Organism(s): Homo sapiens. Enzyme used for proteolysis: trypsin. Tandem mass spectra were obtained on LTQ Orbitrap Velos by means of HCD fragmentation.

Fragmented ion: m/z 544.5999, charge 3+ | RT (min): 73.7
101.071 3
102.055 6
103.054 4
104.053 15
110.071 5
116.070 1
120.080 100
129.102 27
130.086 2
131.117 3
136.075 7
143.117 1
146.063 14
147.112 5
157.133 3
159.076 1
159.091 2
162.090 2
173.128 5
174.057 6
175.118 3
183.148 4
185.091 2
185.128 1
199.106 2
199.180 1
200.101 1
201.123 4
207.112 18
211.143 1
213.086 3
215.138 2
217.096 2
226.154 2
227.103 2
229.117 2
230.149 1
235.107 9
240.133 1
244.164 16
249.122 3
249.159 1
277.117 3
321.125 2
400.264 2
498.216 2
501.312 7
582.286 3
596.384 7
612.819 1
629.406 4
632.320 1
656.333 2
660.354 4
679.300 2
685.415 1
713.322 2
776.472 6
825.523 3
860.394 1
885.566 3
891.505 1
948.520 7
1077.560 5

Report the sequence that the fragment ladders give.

The precursor is at m/z 544.5999, its charge is 3+, and its neutral mass is 1630.778 Da.

From the C-terminus, the y series, with water plus one proton (19.018) as its origin:
y1 147.112: +128.094 = K
y2 244.164: +97.052 = P
y3 400.264: +156.100 = R
y4 501.312: +101.048 = T
y5 629.406: +128.094 = K
y6 776.472: +147.066 = F
y7 891.505: +115.033 = D
y8 948.520: +57.015 = G
y9 1077.560: +129.040 = E
From the final y ion to the whole peptide (MH+): 554.23 = an unresolved gap

b series, N-terminal residue first, counted from a proton (1.007):
b1 174.057: +173.050 = M with the terminal +42.01
b2 321.125: +147.068 = F

Between the cleavages of b 321.125 and y 1077.560, by the precursor mass: 234.11 = a gap that could be A + Y, or F + S, or H + P

Result: (ac)-MF[234.11 Da]EGDFKTRPK, incomplete where a mass is shown.

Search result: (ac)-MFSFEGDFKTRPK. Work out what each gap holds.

SF weighs 234.100, for the gap of 234.11.
Its calculated mass is 1630.781 Da, and the precursor gives 1630.778.

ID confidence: 99%
Peak labels: {"immonium E": 102.06, "immonium M": 104.05, "immonium F": 120.08, "y1-H2O": 129.10, "y1-NH3": 130.09, "a1": 146.06, "y1": 147.11, "b1": 174.06, "internal-FS-CO": 207.11, "internal-FS-H2O": 217.10, "y2-H2O": 226.15, "internal-KT": 230.15, "internal-FS": 235.11, "y2": 244.16, "internal-FE-CO": 249.12, "internal-FE": 277.12, "b2": 321.13, "y3": 400.26, "y4": 501.31, "y10^2": 612.82, "y5": 629.41, "y11^2": 656.33, "y6": 776.47, "y7": 891.51, "y8": 948.52, "y9": 1077.56}